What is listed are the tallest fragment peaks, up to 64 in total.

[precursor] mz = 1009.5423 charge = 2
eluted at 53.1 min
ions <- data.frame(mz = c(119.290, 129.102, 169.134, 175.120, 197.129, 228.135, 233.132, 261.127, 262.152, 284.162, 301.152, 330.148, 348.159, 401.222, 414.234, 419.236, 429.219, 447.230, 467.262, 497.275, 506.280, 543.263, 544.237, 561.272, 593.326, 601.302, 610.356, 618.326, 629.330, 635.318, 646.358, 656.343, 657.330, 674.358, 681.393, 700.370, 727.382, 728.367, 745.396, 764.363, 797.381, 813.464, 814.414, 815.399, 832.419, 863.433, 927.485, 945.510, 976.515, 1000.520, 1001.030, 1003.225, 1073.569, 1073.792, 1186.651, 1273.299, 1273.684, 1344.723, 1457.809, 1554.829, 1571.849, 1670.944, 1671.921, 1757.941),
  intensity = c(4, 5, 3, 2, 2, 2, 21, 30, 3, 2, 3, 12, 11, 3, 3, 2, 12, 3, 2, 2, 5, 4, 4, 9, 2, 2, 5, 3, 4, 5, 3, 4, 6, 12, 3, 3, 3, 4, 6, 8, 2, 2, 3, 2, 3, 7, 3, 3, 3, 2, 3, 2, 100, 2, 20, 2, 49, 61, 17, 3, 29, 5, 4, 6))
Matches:
#1 M[Oxidation]LSVNLASLPIVEEMISR - 99%
Modified residues: oxidation on M1; Theoretical neutral mass: 2017.0588 Da; Precursor error: +5.6 ppm; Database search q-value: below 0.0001; From protein: Methenyltetrahydromethanopterin cyclohydrolase (mch, Q6LY02); Residues: 1-18; Taxon: Methanococcus maripaludis; Order not fixed by the main ion series: M1-L2, M15-I16
Peak identities:
1073.569: y9
1344.723: y12
1273.684: y11
261.127: b2
1571.849: y14
233.132: a2
1186.651: y10
1457.809: y13
429.219: b4-H2O
330.148: b3-H2O
674.358: b6
348.159: b3
561.272: b5
764.363: y6
863.433: y7
745.396: b7
1757.941: y16
657.330: b6-NH3
635.318: y5
610.356: b6-CH4SO
506.280: y4
656.343: b6-H2O
543.263: b5-H2O
728.367: b7-NH3
814.414: b8-H2O
301.152: int. SVN
681.393: b7-CH4SO
447.230: b4
1001.030: prec-NH3++
646.358: a6
414.234: int. LSVN
727.382: b7-H2O
976.515: y8
262.152: y2
1554.829: y14-NH3
832.419: b8
945.510: b9
497.275: b5-CH4SO
815.399: b8-NH3
284.162: b3-CH4SO
419.236: a4
228.135: int. NL
175.120: y1
197.129: b2-CH4SO

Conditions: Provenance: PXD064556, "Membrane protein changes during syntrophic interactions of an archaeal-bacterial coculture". Species listed for the study: Nitratidesulfovibrio vulgaris str. Hildenborough and Methanococcus maripaludis S2. Sample conditions: treatment: monoculture; material: whole cells; medium: CCMA medium, anaerobic, 37 °C; time: stationary phase. Cleavage enzyme: trypsin. Fragment spectra were generated by HCD and measured on Orbitrap Exploris 480.